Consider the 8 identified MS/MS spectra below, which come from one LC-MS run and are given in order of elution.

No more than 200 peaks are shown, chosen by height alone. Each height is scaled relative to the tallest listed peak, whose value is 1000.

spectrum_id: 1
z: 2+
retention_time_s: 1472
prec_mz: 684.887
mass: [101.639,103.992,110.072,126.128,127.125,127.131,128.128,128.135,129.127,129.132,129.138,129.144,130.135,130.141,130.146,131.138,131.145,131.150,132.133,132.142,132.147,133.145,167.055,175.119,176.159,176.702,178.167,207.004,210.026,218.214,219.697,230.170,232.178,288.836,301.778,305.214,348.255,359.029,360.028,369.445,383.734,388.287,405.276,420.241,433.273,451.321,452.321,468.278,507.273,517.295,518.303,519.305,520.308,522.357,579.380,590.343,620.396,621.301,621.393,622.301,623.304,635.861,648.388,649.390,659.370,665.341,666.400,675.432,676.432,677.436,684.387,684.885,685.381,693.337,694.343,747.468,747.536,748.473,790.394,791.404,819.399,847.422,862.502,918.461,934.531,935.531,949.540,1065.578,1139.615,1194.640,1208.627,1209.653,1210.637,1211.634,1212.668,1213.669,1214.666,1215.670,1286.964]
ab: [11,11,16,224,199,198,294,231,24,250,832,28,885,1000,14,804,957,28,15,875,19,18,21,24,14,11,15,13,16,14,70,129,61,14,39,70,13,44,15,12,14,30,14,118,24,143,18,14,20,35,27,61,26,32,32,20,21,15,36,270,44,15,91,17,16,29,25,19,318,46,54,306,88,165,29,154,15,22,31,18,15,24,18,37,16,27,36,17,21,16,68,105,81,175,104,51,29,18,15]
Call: [TMTpro]-DSDAPGAK[TMTpro], 0.99
Labelled peaks: 126.128 tag reporter, 127.125 tag reporter, 127.131 tag reporter, 128.128 tag reporter, 128.135 tag reporter, 129.127 tag reporter, 129.132 tag reporter, 129.138 tag reporter, 129.144 tag reporter, 130.135 tag reporter, 130.141 tag reporter, 130.146 tag reporter, 131.138 tag reporter, 131.145 tag reporter, 131.150 tag reporter, 132.133 tag reporter, 132.142 tag reporter, 132.147 tag reporter, 133.145 tag reporter, 305.214 whole tag, 420.241 b1, 451.321 y1, 452.321 y1 isotope, 507.273 b2, 522.357 y2, 579.380 y3, 622.301 b3, 623.304 b3 isotope, 665.341 a4, 676.432 y4, 677.436 y4 isotope, 684.885 p++, 685.381 p++ isotope, 693.337 b4, 694.343 b4 isotope, 747.468 y5, 748.473 y5 isotope, 790.394 b5, 791.404 b5 isotope, 847.422 b6, 862.502 y6, 918.461 b7, 949.540 y7

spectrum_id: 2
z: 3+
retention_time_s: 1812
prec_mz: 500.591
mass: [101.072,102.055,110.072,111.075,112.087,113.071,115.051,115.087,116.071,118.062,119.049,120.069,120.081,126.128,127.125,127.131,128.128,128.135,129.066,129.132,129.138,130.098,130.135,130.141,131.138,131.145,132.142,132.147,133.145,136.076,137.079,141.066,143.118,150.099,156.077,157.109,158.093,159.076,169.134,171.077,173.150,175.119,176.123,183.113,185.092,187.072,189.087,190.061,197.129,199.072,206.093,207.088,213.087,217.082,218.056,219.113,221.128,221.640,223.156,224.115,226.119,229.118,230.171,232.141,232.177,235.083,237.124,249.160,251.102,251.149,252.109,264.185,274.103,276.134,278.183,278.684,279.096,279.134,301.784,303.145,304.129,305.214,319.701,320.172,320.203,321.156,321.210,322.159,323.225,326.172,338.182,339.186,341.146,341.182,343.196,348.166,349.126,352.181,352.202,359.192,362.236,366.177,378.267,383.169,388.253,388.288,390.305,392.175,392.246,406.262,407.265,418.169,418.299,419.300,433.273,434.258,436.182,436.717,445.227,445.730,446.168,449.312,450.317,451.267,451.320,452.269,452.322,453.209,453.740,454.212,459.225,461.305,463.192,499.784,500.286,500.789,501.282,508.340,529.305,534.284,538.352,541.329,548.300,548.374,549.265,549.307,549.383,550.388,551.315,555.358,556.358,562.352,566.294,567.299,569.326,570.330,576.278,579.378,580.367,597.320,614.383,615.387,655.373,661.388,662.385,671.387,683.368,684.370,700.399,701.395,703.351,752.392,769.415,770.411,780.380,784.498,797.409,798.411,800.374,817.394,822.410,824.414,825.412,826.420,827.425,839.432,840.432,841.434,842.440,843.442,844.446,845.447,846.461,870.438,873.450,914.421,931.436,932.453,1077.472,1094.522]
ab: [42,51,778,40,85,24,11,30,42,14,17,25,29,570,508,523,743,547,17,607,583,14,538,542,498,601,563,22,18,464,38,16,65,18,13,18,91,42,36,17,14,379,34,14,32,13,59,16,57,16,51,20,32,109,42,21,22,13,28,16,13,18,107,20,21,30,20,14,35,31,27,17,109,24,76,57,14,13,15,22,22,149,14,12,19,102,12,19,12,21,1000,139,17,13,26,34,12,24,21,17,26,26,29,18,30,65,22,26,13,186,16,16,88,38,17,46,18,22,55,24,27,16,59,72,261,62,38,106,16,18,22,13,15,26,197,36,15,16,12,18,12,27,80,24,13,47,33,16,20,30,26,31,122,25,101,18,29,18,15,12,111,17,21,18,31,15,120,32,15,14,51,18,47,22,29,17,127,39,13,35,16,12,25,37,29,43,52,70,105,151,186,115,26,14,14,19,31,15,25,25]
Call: [TMTpro]-TYNNHLDYR, 0.99
Labelled peaks: 110.072 imm. H, 111.075 imm. H isotope, 112.087 imm. R-NH3, 126.128 tag reporter, 127.125 tag reporter, 127.131 tag reporter, 128.128 tag reporter, 128.135 tag reporter, 129.132 tag reporter, 129.138 tag reporter, 130.135 tag reporter, 130.141 tag reporter, 131.138 tag reporter, 131.145 tag reporter, 132.142 tag reporter, 132.147 tag reporter, 133.145 tag reporter, 136.076 imm. Y, 137.079 imm. Y isotope, 157.109 y1-H2O, 158.093 y1-NH3, 175.119 y1, 176.123 y1 isotope, 223.156 internal-HL-CO, 224.115 internal-NH-CO, 229.118 internal-LD, 251.102 internal-DY-CO, 251.149 internal-HL, 252.109 internal-NH, 279.096 internal-DY, 305.214 whole tag, 320.172 y2-H2O, 321.156 y2-NH3, 322.159 y2-NH3 isotope, 338.182 y2, 339.186 y2 isotope, 352.181 y5++, 366.177 internal-HLD, 378.267 a1, 406.262 b1, 407.265 b1 isotope, 436.182 y3-NH3, 453.209 y3, 454.212 y3 isotope, 459.225 b5-NH3++, 541.329 a2, 549.265 y4-NH3, 551.315 b2-H2O, 566.294 y4, 567.299 y4 isotope, 569.326 b2, 570.330 b2 isotope, 655.373 a3, 683.368 b3, 684.370 b3 isotope, 703.351 y5, 769.415 a4, 780.380 b4-NH3, 797.409 b4, 798.411 b4 isotope, 800.374 y6-NH3, 817.394 y6, 931.436 y7, 1077.472 y8-NH3

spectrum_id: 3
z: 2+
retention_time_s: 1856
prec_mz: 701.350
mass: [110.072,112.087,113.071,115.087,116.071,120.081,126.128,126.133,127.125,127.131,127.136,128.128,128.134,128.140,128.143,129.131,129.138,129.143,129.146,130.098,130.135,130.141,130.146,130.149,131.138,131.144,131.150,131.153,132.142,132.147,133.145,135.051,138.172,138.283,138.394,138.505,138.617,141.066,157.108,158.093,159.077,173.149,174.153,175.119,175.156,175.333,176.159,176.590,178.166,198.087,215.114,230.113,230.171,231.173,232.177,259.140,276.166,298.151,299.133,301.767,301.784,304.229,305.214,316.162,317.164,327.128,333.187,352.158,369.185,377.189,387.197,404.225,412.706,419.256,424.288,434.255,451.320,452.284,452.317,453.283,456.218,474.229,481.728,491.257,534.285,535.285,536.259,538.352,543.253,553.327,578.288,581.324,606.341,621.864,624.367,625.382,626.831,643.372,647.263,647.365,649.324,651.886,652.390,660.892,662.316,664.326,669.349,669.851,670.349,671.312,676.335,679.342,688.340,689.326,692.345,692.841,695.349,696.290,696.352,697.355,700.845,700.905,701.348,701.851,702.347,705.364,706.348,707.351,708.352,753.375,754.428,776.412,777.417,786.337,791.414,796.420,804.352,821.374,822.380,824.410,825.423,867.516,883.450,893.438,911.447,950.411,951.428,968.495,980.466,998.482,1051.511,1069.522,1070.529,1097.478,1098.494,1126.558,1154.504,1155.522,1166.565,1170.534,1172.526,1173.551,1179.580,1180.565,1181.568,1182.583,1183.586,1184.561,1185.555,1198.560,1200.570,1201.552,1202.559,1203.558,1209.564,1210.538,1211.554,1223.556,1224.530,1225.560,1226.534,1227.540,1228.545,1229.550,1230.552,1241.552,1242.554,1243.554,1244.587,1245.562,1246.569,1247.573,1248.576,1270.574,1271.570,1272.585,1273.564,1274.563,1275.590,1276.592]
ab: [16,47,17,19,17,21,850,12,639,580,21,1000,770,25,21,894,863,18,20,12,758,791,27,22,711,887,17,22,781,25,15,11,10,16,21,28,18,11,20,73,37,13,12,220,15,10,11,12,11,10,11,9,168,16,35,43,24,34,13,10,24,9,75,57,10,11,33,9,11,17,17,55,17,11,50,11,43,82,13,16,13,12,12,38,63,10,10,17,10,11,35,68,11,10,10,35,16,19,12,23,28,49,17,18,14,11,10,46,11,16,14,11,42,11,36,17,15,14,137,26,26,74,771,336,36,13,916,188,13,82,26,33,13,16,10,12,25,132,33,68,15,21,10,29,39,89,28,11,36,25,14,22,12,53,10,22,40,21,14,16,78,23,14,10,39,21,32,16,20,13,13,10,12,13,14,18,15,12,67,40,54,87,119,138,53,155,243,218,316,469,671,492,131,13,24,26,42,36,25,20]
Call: [TMTpro]-FEDGASSAGTR, 0.99
Labelled peaks: 112.087 imm. R-NH3, 120.081 imm. F, 126.128 tag reporter, 126.133 tag reporter, 127.125 tag reporter, 127.131 tag reporter, 127.136 tag reporter, 128.128 tag reporter, 128.134 tag reporter, 128.140 tag reporter, 128.143 tag reporter, 129.131 tag reporter, 129.138 tag reporter, 129.143 tag reporter, 130.135 tag reporter, 130.141 tag reporter, 130.146 tag reporter, 131.138 tag reporter, 131.144 tag reporter, 131.150 tag reporter, 132.142 tag reporter, 132.147 tag reporter, 133.145 tag reporter, 157.108 y1-H2O, 158.093 y1-NH3, 175.119 y1, 230.113 internal-AGT, 259.140 y2-NH3, 276.166 y2, 305.214 whole tag, 316.162 y3-NH3, 317.164 y3-NH3 isotope, 333.187 y3, 387.197 y4-NH3, 404.225 y4, 424.288 a1, 452.284 b1, 453.283 b1 isotope, 474.229 y5-NH3, 491.257 y5, 553.327 a2, 578.288 y6, 581.324 b2, 649.324 y7, 688.340 y8-H2O, 689.326 y8-NH3, 692.345 p-H2O++, 692.841 p-H2O++ isotope, 696.352 b3, 697.355 b3 isotope, 701.348 p++, 701.851 p++ isotope, 702.347 p++ 2nd isotope, 706.348 y8, 707.351 y8 isotope, 708.352 y8 2nd isotope, 753.375 b4, 796.420 a5, 804.352 y9-NH3, 821.374 y9, 822.380 y9 isotope, 824.410 b5, 883.450 a6, 893.438 b6-H2O, 911.447 b6, 950.411 y10, 980.466 b7-H2O, 998.482 b7, 1051.511 b8-H2O, 1069.522 b8, 1070.529 b8 isotope, 1209.564 b10-H2O
Apparently also in the isolation window: [TMTpro]-NDIESSK[TMTpro], 2+, precursor 700.90. Ions: 451.320 y1, 534.285 b2, 538.352 y2, 625.382 y3, 647.365 b3, 754.428 y4, 776.412 b4, 867.516 y5

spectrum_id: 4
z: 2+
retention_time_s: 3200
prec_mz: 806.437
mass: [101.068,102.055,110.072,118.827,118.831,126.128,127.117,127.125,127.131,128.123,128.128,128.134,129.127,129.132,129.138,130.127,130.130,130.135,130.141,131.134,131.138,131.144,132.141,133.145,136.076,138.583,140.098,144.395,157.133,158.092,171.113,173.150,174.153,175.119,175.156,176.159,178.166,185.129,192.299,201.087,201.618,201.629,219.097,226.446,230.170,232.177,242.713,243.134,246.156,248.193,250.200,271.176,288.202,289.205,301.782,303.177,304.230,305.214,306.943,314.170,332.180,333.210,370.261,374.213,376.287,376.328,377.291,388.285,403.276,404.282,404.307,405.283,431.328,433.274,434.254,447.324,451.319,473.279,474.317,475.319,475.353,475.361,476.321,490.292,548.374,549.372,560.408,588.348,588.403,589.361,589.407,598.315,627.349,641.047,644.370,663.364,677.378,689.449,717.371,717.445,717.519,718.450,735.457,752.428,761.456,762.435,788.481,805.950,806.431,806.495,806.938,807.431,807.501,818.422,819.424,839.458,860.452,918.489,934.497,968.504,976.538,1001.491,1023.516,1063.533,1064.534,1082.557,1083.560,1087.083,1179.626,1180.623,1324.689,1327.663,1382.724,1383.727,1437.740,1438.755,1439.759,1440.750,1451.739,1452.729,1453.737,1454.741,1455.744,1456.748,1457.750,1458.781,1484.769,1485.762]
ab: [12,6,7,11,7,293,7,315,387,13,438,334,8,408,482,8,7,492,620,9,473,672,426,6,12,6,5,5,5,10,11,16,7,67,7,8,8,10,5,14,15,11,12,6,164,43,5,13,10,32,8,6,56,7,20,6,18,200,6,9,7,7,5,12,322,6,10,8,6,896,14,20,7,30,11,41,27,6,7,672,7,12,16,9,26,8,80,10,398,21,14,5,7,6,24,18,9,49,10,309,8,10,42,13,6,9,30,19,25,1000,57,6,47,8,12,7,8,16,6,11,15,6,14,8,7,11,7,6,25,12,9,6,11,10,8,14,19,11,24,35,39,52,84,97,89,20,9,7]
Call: [TMTpro]-QGVYSENLEIR, 0.90
Labelled peaks: 102.055 imm. E, 126.128 tag reporter, 127.125 tag reporter, 127.131 tag reporter, 128.123 tag reporter, 128.128 tag reporter, 128.134 tag reporter, 129.127 tag reporter, 129.132 tag reporter, 129.138 tag reporter, 130.130 tag reporter, 130.135 tag reporter, 130.141 tag reporter, 131.134 tag reporter, 131.138 tag reporter, 131.144 tag reporter, 132.141 tag reporter, 133.145 tag reporter, 136.076 imm. Y, 158.092 y1-NH3, 175.119 y1, 271.176 y2-NH3, 288.202 y2, 289.205 y2 isotope, 305.214 whole tag, 433.274 b1, 490.292 b2, 589.361 b3, 627.349 y5-NH3, 644.370 y5, 752.428 b4, 839.458 b5, 860.452 y7, 968.504 b6, 1023.516 y8, 1082.557 b7, 1083.560 b7 isotope, 1324.689 b9, 1437.740 b10, 1438.755 b10 isotope, 1439.759 b10 2nd isotope

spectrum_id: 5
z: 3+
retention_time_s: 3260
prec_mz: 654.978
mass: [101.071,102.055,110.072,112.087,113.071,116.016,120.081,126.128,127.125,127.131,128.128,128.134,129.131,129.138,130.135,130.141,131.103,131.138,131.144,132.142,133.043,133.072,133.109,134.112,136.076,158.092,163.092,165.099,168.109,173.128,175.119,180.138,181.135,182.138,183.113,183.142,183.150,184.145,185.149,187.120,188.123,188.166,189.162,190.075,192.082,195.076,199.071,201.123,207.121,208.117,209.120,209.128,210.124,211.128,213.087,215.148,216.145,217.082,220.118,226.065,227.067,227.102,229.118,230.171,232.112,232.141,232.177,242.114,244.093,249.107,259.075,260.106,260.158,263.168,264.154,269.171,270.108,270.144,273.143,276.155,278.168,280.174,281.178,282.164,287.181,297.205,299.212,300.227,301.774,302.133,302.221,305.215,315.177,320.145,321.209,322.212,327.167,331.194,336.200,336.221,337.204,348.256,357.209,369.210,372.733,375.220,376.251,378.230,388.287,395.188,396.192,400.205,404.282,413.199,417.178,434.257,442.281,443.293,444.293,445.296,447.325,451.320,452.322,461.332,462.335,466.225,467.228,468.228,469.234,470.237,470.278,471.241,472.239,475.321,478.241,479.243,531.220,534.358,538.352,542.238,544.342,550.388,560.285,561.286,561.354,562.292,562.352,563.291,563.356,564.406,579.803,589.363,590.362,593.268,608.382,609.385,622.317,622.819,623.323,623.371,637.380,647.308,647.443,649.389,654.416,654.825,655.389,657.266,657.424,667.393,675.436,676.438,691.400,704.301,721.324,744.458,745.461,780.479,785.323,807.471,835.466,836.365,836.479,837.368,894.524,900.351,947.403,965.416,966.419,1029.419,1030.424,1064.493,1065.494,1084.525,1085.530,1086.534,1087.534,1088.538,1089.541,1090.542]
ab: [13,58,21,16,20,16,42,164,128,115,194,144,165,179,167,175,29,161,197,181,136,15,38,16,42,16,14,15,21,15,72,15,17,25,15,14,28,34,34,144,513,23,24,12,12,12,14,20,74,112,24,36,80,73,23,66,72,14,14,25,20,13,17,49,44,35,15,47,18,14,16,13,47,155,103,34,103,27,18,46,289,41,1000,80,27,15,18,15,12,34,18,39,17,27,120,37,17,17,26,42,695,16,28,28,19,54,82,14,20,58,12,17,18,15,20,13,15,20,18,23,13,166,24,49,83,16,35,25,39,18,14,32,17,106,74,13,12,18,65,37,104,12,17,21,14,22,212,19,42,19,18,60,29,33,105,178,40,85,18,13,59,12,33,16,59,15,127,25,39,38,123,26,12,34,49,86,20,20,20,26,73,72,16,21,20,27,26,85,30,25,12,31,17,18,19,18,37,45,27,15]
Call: [TMTpro]-AVSLC[Carbamidomethyl]VEDQDYM[Oxidation]GR, 0.90
Labelled peaks: 101.071 imm. Q, 102.055 imm. E, 112.087 imm. R-NH3, 126.128 tag reporter, 127.125 tag reporter, 127.131 tag reporter, 128.128 tag reporter, 128.134 tag reporter, 129.131 tag reporter, 129.138 tag reporter, 130.135 tag reporter, 130.141 tag reporter, 131.138 tag reporter, 131.144 tag reporter, 132.142 tag reporter, 133.043 imm. C(cam), 136.076 imm. Y, 158.092 y1-NH3, 175.119 y1, 232.141 y2, 305.215 whole tag, 315.177 y3-CH4SO, 348.256 a1, 376.251 b1, 447.325 a2, 475.321 b2, 478.241 y4-CH4SO, 479.243 y4-CH4SO isotope, 534.358 a3, 542.238 y4, 544.342 b3-H2O, 562.352 b3, 563.356 b3 isotope, 593.268 y5-CH4SO, 647.443 a4, 657.266 y5, 657.424 b4-H2O, 675.436 b4, 676.438 b4 isotope, 721.324 y6-CH4SO, 785.323 y6, 807.471 a5, 835.466 b5, 900.351 y7

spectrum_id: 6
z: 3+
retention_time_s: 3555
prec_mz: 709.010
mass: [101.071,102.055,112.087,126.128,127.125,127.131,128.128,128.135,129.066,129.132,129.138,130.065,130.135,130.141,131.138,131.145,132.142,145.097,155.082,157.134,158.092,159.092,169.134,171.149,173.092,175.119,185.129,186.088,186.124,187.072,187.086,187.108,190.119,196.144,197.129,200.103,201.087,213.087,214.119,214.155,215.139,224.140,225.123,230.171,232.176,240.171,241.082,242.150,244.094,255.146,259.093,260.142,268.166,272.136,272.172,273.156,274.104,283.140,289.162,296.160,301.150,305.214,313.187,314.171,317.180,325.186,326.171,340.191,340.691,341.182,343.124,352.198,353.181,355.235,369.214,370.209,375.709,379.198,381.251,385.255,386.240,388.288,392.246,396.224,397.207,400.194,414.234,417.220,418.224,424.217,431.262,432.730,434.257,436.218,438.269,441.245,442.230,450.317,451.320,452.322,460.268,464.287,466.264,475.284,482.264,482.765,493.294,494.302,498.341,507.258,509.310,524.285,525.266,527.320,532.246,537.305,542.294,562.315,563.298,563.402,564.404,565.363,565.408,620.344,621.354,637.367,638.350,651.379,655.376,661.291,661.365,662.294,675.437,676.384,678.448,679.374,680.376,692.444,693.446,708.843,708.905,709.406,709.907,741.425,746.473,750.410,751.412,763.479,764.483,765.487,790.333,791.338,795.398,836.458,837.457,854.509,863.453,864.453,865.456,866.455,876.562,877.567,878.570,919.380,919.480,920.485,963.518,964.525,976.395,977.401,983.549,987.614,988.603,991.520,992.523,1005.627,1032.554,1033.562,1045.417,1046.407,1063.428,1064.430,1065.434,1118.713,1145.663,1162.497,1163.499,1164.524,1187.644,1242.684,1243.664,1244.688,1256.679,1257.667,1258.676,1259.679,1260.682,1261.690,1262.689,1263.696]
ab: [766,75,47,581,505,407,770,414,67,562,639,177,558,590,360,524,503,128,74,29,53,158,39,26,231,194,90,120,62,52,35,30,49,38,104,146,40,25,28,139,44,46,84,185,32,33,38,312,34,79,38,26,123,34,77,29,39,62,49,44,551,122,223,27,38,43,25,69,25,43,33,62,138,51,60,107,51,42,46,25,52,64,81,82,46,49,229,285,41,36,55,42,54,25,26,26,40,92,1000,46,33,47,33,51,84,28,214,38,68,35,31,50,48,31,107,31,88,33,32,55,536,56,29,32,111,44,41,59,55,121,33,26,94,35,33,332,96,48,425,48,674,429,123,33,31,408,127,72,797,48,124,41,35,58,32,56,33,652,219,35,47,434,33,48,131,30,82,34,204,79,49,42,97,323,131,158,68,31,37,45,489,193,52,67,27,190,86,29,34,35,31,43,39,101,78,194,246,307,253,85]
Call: [TMTpro]-STWANVVSGEEEDQNR, 0.99
Labelled peaks: 101.071 imm. Q, 102.055 imm. E, 112.087 imm. R-NH3, 126.128 tag reporter, 127.125 tag reporter, 127.131 tag reporter, 128.128 tag reporter, 128.135 tag reporter, 129.132 tag reporter, 129.138 tag reporter, 130.135 tag reporter, 130.141 tag reporter, 131.138 tag reporter, 131.145 tag reporter, 132.142 tag reporter, 158.092 y1-NH3, 159.092 imm. W, 175.119 y1, 272.136 y2-NH3, 274.104 internal-SGE, 289.162 y2, 305.214 whole tag, 313.187 internal-NVV, 392.246 b1, 400.194 y3-NH3, 417.220 y3, 418.224 y3 isotope, 475.284 b2-H2O, 493.294 b2, 494.302 b2 isotope, 532.246 y4, 651.379 a3, 661.291 y5, 661.365 b3-H2O, 662.294 y5 isotope, 679.374 b3, 680.376 b3 isotope, 750.410 b4, 751.412 b4 isotope, 790.333 y6, 791.338 y6 isotope, 836.458 a5, 837.457 a5 isotope, 864.453 b5, 865.456 b5 isotope, 866.455 b5 2nd isotope, 919.380 y7, 963.518 b6, 964.525 b6 isotope, 976.395 y8, 977.401 y8 isotope, 1045.417 y9-H2O, 1046.407 y9-NH3, 1063.428 y9, 1064.430 y9 isotope, 1065.434 y9 2nd isotope, 1162.497 y10, 1163.499 y10 isotope

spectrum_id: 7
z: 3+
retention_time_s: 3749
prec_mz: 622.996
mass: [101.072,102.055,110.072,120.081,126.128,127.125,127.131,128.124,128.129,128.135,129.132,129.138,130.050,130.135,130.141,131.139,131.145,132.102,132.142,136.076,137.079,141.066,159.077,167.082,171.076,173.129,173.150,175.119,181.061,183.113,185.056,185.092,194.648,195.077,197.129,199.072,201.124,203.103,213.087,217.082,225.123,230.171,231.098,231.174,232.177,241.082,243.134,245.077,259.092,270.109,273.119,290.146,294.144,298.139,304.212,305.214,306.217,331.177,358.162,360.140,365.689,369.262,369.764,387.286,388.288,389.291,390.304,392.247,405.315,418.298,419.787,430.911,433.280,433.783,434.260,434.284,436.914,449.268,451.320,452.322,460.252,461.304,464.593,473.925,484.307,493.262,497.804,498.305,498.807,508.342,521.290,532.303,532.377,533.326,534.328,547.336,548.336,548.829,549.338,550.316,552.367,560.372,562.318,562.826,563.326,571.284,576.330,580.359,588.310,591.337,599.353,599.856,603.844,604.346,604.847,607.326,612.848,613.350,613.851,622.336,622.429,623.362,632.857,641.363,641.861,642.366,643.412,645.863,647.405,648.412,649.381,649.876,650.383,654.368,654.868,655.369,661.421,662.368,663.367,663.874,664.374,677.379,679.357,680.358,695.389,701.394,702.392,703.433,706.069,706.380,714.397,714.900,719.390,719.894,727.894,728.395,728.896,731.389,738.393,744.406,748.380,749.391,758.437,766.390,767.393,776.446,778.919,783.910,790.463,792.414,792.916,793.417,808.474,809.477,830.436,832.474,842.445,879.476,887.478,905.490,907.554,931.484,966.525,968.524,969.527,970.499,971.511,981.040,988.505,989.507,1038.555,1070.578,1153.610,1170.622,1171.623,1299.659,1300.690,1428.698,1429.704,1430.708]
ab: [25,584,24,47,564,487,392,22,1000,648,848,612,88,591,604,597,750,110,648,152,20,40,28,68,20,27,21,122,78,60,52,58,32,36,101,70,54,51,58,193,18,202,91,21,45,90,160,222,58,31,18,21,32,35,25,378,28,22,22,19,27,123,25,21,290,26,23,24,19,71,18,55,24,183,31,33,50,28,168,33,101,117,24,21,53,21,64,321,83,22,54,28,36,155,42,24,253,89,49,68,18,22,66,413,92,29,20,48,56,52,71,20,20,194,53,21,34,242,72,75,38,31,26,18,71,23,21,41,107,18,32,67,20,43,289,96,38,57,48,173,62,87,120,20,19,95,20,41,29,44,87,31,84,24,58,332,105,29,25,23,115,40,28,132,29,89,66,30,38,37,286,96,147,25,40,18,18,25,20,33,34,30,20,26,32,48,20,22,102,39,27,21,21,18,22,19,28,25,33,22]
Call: [TMTpro]-SGTESLGTELQGIDR, 0.90
Labelled peaks: 101.072 imm. Q, 102.055 imm. E, 126.128 tag reporter, 127.125 tag reporter, 127.131 tag reporter, 128.124 tag reporter, 128.129 tag reporter, 128.135 tag reporter, 129.132 tag reporter, 129.138 tag reporter, 130.135 tag reporter, 130.141 tag reporter, 131.139 tag reporter, 131.145 tag reporter, 132.142 tag reporter, 175.119 y1, 273.119 y2-NH3, 290.146 y2, 305.214 whole tag, 306.217 whole tag isotope, 392.247 b1, 449.268 b2, 460.252 y4, 532.303 b3-H2O, 550.316 b3, 571.284 y5-NH3, 588.310 y5, 679.357 b4, 680.358 b4 isotope, 701.394 y6, 702.392 y6 isotope, 738.393 a5, 748.380 b5-H2O, 766.390 b5, 767.393 b5 isotope, 830.436 y7, 879.476 b6, 931.484 y8, 970.499 y9-H2O, 988.505 y9, 989.507 y9 isotope, 1170.622 y11-H2O, 1171.623 y11-H2O isotope, 1299.659 y12-H2O

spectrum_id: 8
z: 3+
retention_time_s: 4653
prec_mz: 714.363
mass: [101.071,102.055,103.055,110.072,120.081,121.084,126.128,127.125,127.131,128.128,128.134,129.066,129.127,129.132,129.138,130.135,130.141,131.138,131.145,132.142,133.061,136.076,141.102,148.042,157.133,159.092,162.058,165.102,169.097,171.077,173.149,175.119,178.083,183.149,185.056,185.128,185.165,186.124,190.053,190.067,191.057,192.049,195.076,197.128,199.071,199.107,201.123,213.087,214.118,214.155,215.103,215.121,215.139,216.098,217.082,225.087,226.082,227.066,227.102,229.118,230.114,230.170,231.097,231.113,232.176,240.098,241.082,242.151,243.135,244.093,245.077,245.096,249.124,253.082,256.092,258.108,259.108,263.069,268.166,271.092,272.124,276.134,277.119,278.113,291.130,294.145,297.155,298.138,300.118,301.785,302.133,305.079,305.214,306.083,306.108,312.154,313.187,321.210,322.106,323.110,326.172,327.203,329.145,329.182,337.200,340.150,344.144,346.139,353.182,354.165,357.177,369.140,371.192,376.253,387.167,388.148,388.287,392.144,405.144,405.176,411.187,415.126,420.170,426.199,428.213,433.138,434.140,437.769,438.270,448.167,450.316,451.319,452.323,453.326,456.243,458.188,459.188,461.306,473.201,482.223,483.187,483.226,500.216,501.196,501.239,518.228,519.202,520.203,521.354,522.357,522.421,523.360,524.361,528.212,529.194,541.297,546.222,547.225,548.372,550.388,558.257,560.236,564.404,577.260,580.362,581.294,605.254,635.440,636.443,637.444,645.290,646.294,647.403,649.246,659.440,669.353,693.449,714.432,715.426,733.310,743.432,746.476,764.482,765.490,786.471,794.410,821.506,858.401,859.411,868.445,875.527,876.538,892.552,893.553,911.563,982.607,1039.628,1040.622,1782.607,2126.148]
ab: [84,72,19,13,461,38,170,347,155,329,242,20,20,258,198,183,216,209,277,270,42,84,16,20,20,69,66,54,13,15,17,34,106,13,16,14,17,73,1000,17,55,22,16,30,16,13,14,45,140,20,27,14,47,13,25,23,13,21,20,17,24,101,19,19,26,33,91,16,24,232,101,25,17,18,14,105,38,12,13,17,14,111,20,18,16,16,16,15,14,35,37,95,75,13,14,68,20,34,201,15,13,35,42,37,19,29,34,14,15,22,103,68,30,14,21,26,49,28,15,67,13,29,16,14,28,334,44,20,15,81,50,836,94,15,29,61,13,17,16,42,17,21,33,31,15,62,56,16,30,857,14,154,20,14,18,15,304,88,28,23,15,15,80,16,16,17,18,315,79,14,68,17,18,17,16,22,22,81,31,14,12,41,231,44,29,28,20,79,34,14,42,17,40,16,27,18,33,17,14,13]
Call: [Acetyl]-M[Oxidation]DQIVNVDEFQELAK[TMTpro], 0.99
Labelled peaks: 101.071 imm. Q, 102.055 imm. E, 120.081 imm. F, 121.084 imm. F isotope, 126.128 tag reporter, 127.125 tag reporter, 127.131 tag reporter, 128.128 tag reporter, 128.134 tag reporter, 129.127 tag reporter, 129.132 tag reporter, 129.138 tag reporter, 130.135 tag reporter, 130.141 tag reporter, 131.138 tag reporter, 131.145 tag reporter, 132.142 tag reporter, 157.133 internal-LA-CO, 162.058 a1, 185.128 internal-LA, 186.124 internal-VN-CO, 190.053 b1, 191.057 b1 isotope, 214.118 internal-VN, 214.155 internal-QI-CO, 215.103 internal-VD, 215.121 internal-VN isotope, 215.139 internal-EL-CO, 216.098 internal-DQ-CO, 217.082 internal-DE-CO, 227.066 internal-DE-H2O, 230.114 internal-QE-CO, 240.098 internal-QE-H2O, 241.082 b2-CH4SO, 242.151 internal-QI, 243.135 internal-EL, 244.093 internal-DQ, 245.077 internal-DE, 245.096 internal-DQ isotope, 249.124 internal-EF-CO, 258.108 internal-QE, 259.108 internal-EF-H2O, 276.134 internal-FQ, 277.119 internal-EF, 305.079 b2, 305.214 whole tag, 306.083 b2 isotope, 313.187 internal-VNV, 327.203 internal-IVN, 329.145 internal-NVD, 344.144 internal-VDE, 353.182 internal-QEL-H2O, 357.177 internal-DQI, 369.140 b3-CH4SO, 371.192 internal-QEL, 387.167 internal-EFQ-H2O, 392.144 internal-DEF, 405.144 a3, 405.176 internal-EFQ, 415.126 b3-H2O, 428.213 internal-VNVD, 433.138 b3, 434.140 b3 isotope, 437.769 y5-H2O++, 438.270 y5-H2O++ isotope, 451.319 y1, 452.323 y1 isotope, 453.326 y1 2nd isotope, 456.243 internal-DQIV, 458.188 internal-NVDE, 459.188 internal-NVDE isotope, 482.223 b4-CH4SO, 483.226 b4-CH4SO isotope, 518.228 a4, 520.203 internal-DEFQ, 522.357 y2, 523.360 y2 isotope, 524.361 y2 2nd isotope, 528.212 b4-H2O, 529.194 b4-NH3, 546.222 b4, 547.225 b4 isotope, 581.294 b5-CH4SO, 635.440 y3, 636.443 y3 isotope, 637.444 y3 2nd isotope, 645.290 b5, 646.294 b5 isotope, 746.476 y4-H2O, 764.482 y4, 765.490 y4 isotope, 858.401 b7, 859.411 b7 isotope

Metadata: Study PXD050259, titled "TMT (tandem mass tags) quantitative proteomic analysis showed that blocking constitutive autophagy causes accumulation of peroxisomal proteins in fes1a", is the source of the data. The sample analysed here came from Arabidopsis thaliana. Experimental condition: material: seedlings; medium: MS solid medium. Protein cleavage by trypsin. Peptides were fragmented with HCD and the spectra were recorded on Q Exactive HF.